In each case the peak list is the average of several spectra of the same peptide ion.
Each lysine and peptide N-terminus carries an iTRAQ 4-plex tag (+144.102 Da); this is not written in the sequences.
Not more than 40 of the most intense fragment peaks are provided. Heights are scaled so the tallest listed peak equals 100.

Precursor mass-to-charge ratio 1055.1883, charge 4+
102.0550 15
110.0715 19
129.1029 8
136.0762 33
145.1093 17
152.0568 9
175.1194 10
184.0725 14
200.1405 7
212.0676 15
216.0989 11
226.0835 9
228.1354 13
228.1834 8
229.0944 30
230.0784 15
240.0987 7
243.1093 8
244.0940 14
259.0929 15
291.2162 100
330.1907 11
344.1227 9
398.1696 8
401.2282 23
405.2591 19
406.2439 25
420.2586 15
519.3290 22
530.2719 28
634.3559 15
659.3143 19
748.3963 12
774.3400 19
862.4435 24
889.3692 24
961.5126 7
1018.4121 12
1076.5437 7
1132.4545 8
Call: GAGAEEDDENNS[Phospho]NLDNTNNENNINMNNDVNNDLDK
Conf.: 65%
Next best: GAGAEEDDENNSNLDNT[Phospho]NNENNINMNNDVNNDLDK - 25%
The peaks do not settle the modification site.
Peak identities for the leading candidate:
- E immonium, 102.0550
- cleaved tag, 145.1093
- int(NL-28), 200.1405
- int(NT), 216.0989
- int(EN-18), 226.0835
- int(NL), 228.1354
- int(NN), 229.0944
- int(DN), 230.0784
- int(EN), 244.0940
- int(EE), 259.0929
- y1, 291.2162
- b3, 330.1907
- int(NND), 344.1227
- b4, 401.2282
- y2, 406.2439
- y3, 519.3290
- b5, 530.2719
- y4, 634.3559
- b6, 659.3143
- y5, 748.3963
- b7, 774.3400
- y6, 862.4435
- b8, 889.3692
- y7, 961.5126
- b9, 1018.4121
- y8, 1076.5437
- b10, 1132.4545

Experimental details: The origin of the sample is Plasmodium falciparum. Precursor fragmentation: HCD.